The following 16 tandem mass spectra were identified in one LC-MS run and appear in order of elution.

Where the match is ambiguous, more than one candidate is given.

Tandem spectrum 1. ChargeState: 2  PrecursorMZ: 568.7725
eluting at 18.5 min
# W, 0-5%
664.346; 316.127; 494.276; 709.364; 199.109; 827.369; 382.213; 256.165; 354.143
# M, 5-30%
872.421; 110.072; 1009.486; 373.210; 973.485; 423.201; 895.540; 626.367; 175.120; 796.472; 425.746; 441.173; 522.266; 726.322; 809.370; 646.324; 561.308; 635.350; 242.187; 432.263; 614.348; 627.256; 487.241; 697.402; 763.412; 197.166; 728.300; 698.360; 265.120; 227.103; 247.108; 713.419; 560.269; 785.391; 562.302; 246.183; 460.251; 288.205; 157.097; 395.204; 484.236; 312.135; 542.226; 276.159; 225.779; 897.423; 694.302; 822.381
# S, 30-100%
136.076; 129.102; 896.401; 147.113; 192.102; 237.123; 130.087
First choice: YTSSHEWVK
Estimated probability: 99%
Molecular formula: C52H73N13O16
Precursor neutral mass: 1135.530 Da
Explained peaks: 147.113 y1; 246.183 y2; 432.263 y3; 561.308 y4; 698.360 y5; 785.391 y6; 872.421 y7; 973.485 y8; 487.241 y8(2+); 265.120 b2; 129.102 y1-H2O; 130.087 y1-NH3; 247.108 b2-H2O; 237.123 a2; 560.269 prec-NH3(2+); 354.143 internal SHE; 441.173 internal SSHE; 110.072 immonium H; 136.076 immonium Y

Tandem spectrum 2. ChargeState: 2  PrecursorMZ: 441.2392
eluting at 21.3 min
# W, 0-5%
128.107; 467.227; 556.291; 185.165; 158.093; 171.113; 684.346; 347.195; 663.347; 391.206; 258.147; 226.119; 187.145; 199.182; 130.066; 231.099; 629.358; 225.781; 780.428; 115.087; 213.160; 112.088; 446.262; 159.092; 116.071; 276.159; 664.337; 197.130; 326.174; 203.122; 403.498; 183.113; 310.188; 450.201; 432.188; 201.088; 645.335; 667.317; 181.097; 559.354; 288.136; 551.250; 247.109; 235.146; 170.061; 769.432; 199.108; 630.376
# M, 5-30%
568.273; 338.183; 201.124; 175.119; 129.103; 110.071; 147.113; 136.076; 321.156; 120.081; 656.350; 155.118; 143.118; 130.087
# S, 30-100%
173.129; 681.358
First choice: TVITEYR
Estimated probability: 99%
Molecular formula: C39H64N10O13
Precursor neutral mass: 880.464 Da
Explained peaks: 175.119 y1; 338.183 y2; 467.227 y3; 568.273 y4; 681.358 y5; 780.428 y6; 201.124 b2; 158.093 y1-NH3; 321.156 y2-NH3; 450.201 y3-NH3; 551.250 y4-NH3; 663.347 y5-H2O; 664.337 y5-NH3; 183.113 b2-H2O; 173.129 a2; 185.165 internal VI-CO; 213.160 internal VI; 231.099 internal TE; 112.088 immonium R-NH3; 136.076 immonium Y

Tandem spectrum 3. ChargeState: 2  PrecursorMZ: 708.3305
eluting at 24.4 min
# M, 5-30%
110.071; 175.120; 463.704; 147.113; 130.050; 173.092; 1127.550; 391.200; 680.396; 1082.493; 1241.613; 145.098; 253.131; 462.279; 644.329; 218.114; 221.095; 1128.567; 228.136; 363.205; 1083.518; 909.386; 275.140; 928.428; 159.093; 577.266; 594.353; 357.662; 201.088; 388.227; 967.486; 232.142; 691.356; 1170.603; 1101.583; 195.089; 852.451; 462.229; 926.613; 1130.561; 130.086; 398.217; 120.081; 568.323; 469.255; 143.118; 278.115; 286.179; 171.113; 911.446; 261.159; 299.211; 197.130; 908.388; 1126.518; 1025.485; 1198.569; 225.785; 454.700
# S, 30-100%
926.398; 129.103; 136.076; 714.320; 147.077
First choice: YGLGVPDHDTEGR
Estimated probability: 99%
Molecular formula: C60H90N18O22
Precursor neutral mass: 1414.646 Da
Explained peaks: 175.120 y1; 232.142 y2; 462.229 y4; 577.266 y5; 714.320 y6; 357.662 y6(2+); 926.398 y8; 463.704 y8(2+); 1025.485 y9; 1082.493 y10; 221.095 b2; 391.200 b4; 908.388 y8-H2O; 909.386 y8-NH3; 454.700 y8-H2O(2+); 363.205 a4; 143.118 internal GL-CO; 171.113 internal GL; 197.130 internal VP; 228.136 internal GLG; 110.071 immonium H; 136.076 immonium Y

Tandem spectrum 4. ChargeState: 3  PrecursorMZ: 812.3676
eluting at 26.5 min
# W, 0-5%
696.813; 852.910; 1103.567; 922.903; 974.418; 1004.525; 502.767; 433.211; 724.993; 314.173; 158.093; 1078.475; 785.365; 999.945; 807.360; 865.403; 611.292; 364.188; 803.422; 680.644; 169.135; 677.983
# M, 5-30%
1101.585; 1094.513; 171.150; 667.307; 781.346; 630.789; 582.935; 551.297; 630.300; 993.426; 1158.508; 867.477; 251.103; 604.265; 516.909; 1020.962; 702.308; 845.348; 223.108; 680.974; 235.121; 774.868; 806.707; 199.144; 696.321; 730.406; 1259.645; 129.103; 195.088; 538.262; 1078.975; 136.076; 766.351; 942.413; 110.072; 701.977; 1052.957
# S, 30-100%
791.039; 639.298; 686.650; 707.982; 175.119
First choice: VVDPVDM(ox)DRDQRPNDEFSER
Estimated probability: 90%
Molecular formula: C99H155N31O39S
Precursor neutral mass: 2434.081 Da
Explained peaks: 175.119 y1; 538.262 y4; 667.307 y5; 993.426 y8; 639.298 y10(2+); 696.813 y11(2+); 774.868 y12(2+); 707.982 y17(3+); 199.144 b2; 314.173 b3; 1158.508 b10; 158.093 y1-NH3; 630.300 y10-H2O(2+); 630.789 y10-NH3(2+); 766.351 y12-NH3(2+); 1052.957 y17-NH3(2+); 1094.513 b10-CH4SO; 171.150 a2; 791.039 prec-CH4SO(3+)

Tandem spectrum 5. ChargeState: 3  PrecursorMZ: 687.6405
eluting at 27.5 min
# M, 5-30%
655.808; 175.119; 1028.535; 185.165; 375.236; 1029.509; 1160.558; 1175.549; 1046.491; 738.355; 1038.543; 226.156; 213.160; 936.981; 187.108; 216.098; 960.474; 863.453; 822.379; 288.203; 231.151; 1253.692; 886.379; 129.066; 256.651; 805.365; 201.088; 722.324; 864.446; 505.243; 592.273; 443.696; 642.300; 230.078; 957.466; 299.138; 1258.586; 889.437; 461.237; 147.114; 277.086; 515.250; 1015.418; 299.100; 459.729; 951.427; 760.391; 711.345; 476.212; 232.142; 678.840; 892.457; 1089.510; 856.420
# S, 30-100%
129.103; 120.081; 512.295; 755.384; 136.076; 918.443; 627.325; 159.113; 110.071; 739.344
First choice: KFNDSFM(ox)EQYQDHSRL
Estimated probability: 99%
Molecular formula: C89H129N25O30S
Precursor neutral mass: 2059.900 Da
Explained peaks: 288.203 y2; 375.236 y3; 512.295 y4; 256.651 y4(2+); 627.325 y5; 755.384 y6; 918.443 y7; 459.729 y7(2+); 1046.491 y8; 1175.549 y9; 505.243 b4; 592.273 b5; 739.344 b6; 886.379 b7; 443.696 b7(2+); 1015.418 b8; 738.355 y6-NH3; 515.250 y8-NH3(2+); 1258.586 y10-CH4SO; 722.324 b6-NH3; 822.379 b7-CH4SO; 951.427 b8-CH4SO; 711.345 a6; 230.078 internal ND; 277.086 internal M(ox)E; 110.071 immonium H; 120.081 immonium F; 136.076 immonium Y

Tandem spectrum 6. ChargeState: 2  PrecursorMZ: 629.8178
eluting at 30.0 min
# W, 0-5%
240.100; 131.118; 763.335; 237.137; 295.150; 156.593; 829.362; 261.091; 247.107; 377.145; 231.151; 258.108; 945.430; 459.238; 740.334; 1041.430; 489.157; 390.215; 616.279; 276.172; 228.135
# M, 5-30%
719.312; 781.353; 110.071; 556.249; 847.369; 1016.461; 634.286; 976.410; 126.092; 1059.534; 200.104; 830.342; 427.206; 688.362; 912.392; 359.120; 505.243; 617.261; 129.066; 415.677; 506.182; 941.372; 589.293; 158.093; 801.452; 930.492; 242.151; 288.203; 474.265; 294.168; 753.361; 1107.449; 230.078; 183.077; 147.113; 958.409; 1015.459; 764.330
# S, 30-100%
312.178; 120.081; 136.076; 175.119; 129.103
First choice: AQEEIVDVAER
Estimated probability: 99%
Molecular formula: C52H87N15O21
Precursor neutral mass: 1257.621 Da
Explained peaks: 175.119 y1; 474.265 y4; 589.293 y5; 295.150 y5(2+); 688.362 y6; 801.452 y7; 930.492 y8; 1059.534 y9; 200.104 b2; 158.093 y1-NH3; 183.077 b2-NH3
Looks chimeric with: KFNDEFMEQYEDHR/3 at m/z 629.94, with 276.172 b2; 312.178 y2; 390.215 b3; 427.206 y3; 505.243 b4; 556.249 y4; 634.286 b5; 719.312 y5; 781.353 b6; 847.369 y6; 912.392 b7; 976.410 y7; 1041.430 b8; 1107.449 y8

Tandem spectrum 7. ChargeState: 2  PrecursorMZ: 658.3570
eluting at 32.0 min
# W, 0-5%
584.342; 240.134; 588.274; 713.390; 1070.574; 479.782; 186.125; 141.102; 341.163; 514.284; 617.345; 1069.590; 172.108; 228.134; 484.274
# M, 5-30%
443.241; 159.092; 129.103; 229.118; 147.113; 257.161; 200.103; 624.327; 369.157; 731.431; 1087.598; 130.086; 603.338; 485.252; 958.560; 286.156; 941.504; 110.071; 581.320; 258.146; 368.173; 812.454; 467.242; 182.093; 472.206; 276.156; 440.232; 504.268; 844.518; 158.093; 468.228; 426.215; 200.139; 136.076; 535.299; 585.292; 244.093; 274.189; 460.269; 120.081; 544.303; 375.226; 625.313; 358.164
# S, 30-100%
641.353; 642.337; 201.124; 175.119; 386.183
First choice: DIENLKVEVEK
Estimated probability: 99%
Molecular formula: C57H98N14O21
Precursor neutral mass: 1314.699 Da
Explained peaks: 147.113 y1; 276.156 y2; 375.226 y3; 504.268 y4; 603.338 y5; 731.431 y6; 844.518 y7; 958.560 y8; 479.782 y8(2+); 1087.598 y9; 544.303 y9(2+); 229.118 b2; 358.164 b3; 472.206 b4; 585.292 b5; 713.390 b6; 812.454 b7; 941.504 b8; 129.103 y1-H2O; 130.086 y1-NH3; 258.146 y2-H2O; 1069.590 y9-H2O; 1070.574 y9-NH3; 535.299 y9-H2O(2+); 201.124 a2

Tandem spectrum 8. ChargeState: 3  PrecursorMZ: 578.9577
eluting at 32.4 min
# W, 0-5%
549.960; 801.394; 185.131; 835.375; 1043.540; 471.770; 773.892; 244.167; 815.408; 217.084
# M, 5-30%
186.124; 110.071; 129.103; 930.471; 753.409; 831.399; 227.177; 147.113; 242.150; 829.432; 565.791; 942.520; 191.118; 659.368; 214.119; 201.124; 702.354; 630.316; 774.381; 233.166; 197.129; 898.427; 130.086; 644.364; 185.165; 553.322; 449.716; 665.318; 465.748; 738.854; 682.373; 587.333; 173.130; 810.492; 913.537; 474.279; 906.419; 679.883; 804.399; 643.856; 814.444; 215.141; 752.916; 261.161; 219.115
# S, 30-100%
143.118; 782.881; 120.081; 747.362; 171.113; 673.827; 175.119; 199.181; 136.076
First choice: GLAFSEAERDAHYLR
Estimated probability: 99%
Molecular formula: C76H115N23O24
Precursor neutral mass: 1733.851 Da
Explained peaks: 175.119 y1; 659.368 y5; 465.748 y7(2+); 565.791 y9(2+); 630.316 y10(2+); 673.827 y11(2+); 747.362 y12(2+); 782.881 y13(2+); 171.113 b2; 242.150 b3; 665.318 y11-NH3(2+); 738.854 y12-NH3(2+); 143.118 a2; 185.131 internal LA; 191.118 internal AF-CO; 217.084 internal SE; 219.115 internal AF; 110.071 immonium H; 120.081 immonium F; 136.076 immonium Y

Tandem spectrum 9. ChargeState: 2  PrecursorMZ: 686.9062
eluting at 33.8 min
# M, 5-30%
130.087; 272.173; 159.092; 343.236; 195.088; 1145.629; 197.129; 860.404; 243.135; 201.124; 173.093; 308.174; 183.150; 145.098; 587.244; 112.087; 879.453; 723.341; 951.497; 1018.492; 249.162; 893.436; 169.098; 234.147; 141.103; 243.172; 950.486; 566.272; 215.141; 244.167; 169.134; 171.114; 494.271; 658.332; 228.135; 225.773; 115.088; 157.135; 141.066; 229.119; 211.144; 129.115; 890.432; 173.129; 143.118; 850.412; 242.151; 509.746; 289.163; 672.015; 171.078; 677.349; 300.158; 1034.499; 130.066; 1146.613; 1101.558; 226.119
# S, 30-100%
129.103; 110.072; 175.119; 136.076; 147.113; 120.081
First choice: KVLEEVSILQSK
Estimated probability: 90%
Molecular formula: C61H109N15O20
Precursor neutral mass: 1371.798 Da
Explained peaks: 147.113 y1; 234.147 y2; 1145.629 y10; 129.103 y1-H2O; 130.087 y1-NH3; 211.144 b2-NH3

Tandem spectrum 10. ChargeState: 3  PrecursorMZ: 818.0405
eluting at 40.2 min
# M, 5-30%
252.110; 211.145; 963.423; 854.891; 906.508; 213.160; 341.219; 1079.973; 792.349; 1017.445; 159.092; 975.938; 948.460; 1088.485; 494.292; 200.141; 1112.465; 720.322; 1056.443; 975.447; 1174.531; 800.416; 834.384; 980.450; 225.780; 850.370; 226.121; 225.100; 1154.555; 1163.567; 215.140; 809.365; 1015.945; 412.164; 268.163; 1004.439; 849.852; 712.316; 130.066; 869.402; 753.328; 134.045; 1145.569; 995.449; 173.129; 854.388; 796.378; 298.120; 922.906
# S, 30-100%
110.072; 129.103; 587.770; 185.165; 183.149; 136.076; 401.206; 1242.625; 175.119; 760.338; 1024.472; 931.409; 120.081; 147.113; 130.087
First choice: VIQWNLDFM(ox)DHNEQGDRYR
Estimated probability: 99%
Molecular formula: C106H154N32O34S
Precursor neutral mass: 2451.100 Da
Explained peaks: 175.119 y1; 494.292 y3; 1174.531 y9; 587.770 y9(2+); 792.349 y12(2+); 849.852 y13(2+); 963.423 y15(2+); 1056.443 y16(2+); 213.160 b2; 341.219 b3; 1163.567 b9; 760.338 y12-CH4SO(2+); 185.165 a2; 110.072 immonium H; 120.081 immonium F; 136.076 immonium Y; 159.092 immonium W

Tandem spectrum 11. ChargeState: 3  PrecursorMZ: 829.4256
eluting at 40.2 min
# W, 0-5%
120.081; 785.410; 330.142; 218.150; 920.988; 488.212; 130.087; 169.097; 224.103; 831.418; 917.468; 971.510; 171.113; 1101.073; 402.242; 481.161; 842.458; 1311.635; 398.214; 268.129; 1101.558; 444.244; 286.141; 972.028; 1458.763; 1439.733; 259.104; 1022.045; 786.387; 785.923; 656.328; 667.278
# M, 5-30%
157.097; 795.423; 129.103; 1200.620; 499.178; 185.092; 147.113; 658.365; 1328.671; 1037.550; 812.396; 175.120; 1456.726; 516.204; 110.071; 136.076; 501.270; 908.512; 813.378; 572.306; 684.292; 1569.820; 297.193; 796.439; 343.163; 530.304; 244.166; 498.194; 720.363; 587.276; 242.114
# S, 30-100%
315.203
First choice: SPTGTTTSALLQQYELHQQQVR
Estimated probability: 99%
Molecular formula: C106H172N32O37
Precursor neutral mass: 2485.255 Da
Explained peaks: 175.120 y1; 402.242 y3; 530.304 y4; 658.365 y5; 795.423 y6; 398.214 y6(2+); 908.512 y7; 1037.550 y8; 1200.620 y9; 1328.671 y10; 1456.726 y11; 1569.820 y12; 785.410 y12(2+); 920.988 y15(2+); 971.510 y16(2+); 1022.045 y17(2+); 1101.073 y19(2+); 185.092 b2; 286.141 b3; 343.163 b4; 917.468 b10; 1311.635 y10-NH3; 656.328 y10-NH3(2+); 720.363 y11-NH3(2+); 268.129 b3-H2O; 157.097 a2; 110.071 immonium H; 136.076 immonium Y

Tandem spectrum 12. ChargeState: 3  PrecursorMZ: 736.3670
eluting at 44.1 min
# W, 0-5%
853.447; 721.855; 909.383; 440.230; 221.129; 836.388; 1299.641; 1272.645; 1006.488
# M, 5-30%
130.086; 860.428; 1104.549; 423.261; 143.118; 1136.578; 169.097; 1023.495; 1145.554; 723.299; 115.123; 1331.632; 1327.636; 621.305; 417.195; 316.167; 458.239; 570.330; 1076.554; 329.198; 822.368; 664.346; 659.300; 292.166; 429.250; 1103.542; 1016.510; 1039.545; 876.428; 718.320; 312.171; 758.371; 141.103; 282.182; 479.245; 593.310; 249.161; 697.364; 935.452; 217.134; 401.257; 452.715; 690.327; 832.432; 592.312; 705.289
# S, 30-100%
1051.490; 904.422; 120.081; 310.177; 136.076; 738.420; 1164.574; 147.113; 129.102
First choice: ESQRPVYPFPAIVGQDEM(ox)K
Estimated probability: 99%
Molecular formula: C98H151N25O31S
Precursor neutral mass: 2206.079 Da
Explained peaks: 147.113 y1; 723.299 y6; 822.368 y7; 935.452 y8; 1006.488 y9; 1103.542 y10; 664.346 y17(3+); 697.364 b6; 860.428 b7; 479.245 b8(2+); 1104.549 b9; 1272.645 b11; 129.102 y1-H2O; 130.086 y1-NH3; 659.300 y6-CH4SO; 705.289 y6-H2O; 758.371 y7-CH4SO; 1039.545 y10-CH4SO; 832.432 a7; 1076.554 a9; 282.182 internal PAI; 316.167 internal FPA; 429.250 internal FPAI; 120.081 immonium F; 136.076 immonium Y

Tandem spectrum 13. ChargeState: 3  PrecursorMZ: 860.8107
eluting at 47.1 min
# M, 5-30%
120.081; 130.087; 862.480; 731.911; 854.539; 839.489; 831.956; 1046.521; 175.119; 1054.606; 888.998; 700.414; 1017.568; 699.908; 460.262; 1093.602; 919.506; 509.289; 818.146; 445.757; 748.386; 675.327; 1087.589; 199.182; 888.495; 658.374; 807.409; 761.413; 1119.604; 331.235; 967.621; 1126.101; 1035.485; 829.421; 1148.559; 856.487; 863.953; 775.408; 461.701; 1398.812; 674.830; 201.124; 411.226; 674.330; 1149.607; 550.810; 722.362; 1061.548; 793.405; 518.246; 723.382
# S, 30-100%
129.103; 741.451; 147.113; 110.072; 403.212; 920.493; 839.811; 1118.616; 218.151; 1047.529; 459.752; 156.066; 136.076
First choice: RPPHVAM(ox)LVTPGM(ox)GHLIPLAELAK
Estimated probability: 90%
Molecular formula: C116H194N32O30S2
Precursor neutral mass: 2579.410 Da
Explained peaks: 147.113 y1; 218.151 y2; 331.235 y3; 741.451 y7; 854.539 y8; 967.621 y9; 731.911 y14(2+); 658.374 b6; 403.212 b7(2+); 459.752 b8(2+); 1017.568 b9; 509.289 b9(2+); 1118.616 b10; 807.409 b15(2+); 863.953 b16(2+); 920.493 b17(2+); 129.103 y1-H2O; 130.087 y1-NH3; 201.124 y2-NH3; 1398.812 y14-CH4SO; 699.908 y14-CH4SO(2+); 550.810 b10-H2O(2+); 411.226 internal PLAE; 110.072 immonium H; 700.414 y14-CH4SO(2+) 13C

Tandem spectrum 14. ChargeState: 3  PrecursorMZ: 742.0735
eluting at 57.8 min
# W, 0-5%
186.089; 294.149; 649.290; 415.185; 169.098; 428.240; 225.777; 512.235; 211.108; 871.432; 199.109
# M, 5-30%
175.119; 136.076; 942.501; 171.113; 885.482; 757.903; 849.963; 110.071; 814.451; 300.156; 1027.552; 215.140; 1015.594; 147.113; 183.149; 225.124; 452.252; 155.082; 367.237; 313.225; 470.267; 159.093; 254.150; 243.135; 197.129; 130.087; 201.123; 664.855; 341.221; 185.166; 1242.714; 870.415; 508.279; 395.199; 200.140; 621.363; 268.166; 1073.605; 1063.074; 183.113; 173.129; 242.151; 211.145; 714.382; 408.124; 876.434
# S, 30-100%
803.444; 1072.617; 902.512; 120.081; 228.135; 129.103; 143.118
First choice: VAGLNAAISVIQSLPSAADRDR
Estimated probability: 99%
Molecular formula: C94H162N30O32
Precursor neutral mass: 2223.199 Da
Explained peaks: 175.119 y1; 664.855 y12(2+); 714.382 y13(2+); 757.903 y14(2+); 814.451 y15(2+); 849.963 y16(2+); 885.482 y17(2+); 942.501 y18(2+); 1027.552 y20(2+); 1063.074 y21(2+); 171.113 b2; 228.135 b3; 341.221 b4; 428.240 y3-H2O; 870.415 y8-NH3; 143.118 a2; 200.140 a3; 313.225 a4; 242.151 internal AGL
Looks chimeric with: ELGIGIVPYSPIAR/2 at m/z 742.92, with 243.135 b2; 300.156 b3; 803.444 y7; 902.512 y8; 1015.594 y9; 1072.617 y10

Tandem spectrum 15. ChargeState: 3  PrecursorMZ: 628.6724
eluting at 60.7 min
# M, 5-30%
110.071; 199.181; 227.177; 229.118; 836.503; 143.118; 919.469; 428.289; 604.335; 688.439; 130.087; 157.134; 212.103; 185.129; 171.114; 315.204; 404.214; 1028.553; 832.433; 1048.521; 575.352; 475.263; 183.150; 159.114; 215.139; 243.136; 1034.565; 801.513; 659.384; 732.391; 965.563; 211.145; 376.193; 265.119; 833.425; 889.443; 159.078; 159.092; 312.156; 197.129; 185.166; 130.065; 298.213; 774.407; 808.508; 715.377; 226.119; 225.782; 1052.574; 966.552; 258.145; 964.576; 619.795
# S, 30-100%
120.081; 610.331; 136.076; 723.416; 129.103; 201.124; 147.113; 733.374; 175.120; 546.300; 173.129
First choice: RLPQDLLESVESLAADK
Estimated probability: 99%
Molecular formula: C81H138N22O29
Precursor neutral mass: 1882.995 Da
Explained peaks: 147.113 y1; 404.214 y4; 604.335 y6; 733.374 y7; 919.469 y9; 1048.521 y10; 610.331 b5; 723.416 b6; 836.503 b7; 1052.574 b9; 129.103 y1-H2O; 130.087 y1-NH3; 175.120 b3-H2O(2+); 1034.565 b9-H2O; 732.391 b13-NH3(2+); 808.508 a7

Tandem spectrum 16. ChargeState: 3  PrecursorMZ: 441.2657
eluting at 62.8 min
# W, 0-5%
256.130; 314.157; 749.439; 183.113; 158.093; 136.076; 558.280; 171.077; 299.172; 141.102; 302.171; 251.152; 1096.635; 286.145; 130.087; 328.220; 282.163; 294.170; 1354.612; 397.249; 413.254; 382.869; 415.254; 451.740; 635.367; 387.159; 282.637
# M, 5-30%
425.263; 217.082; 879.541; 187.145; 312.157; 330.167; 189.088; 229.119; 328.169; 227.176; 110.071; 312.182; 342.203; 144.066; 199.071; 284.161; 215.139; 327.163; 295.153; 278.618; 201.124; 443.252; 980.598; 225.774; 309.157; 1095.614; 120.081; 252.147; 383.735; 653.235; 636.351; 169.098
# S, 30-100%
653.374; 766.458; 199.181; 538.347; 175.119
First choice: LLDTLLDLIHR
Estimated probability: 99%
Molecular formula: C60H104N16O17
Precursor neutral mass: 1320.775 Da
Explained peaks: 175.119 y1; 312.182 y2; 425.263 y3; 538.347 y4; 653.374 y5; 766.458 y6; 383.735 y6(2+); 879.541 y7; 980.598 y8; 1095.614 y9; 227.176 b2; 342.203 b3; 443.252 b4; 158.093 y1-NH3; 294.170 y2-H2O; 295.153 y2-NH3; 635.367 y5-H2O; 636.351 y5-NH3; 749.439 y6-NH3; 199.181 a2; 415.254 a4; 187.145 internal TL-CO; 189.088 internal DT-CO; 199.071 internal DT-H2O; 201.124 internal LD-CO; 215.139 internal TL; 217.082 internal DT; 229.119 internal LD; 251.152 internal IH; 312.157 internal LDT-H2O; 330.167 internal LDT; 110.071 immonium H

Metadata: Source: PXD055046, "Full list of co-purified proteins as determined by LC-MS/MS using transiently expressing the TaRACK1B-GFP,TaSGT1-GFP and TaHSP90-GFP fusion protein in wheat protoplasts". Sample: Triticum aestivum. Sample details: material: protoplasts; genotype: transient expression of TaSGT1-GFP; treatment: bait TaSGT1-GFP; time: 16 h after transfection; extract: immunoprecipitation eluate. Proteins were proteolysed with trypsin. Method used for fragmentation: HCD.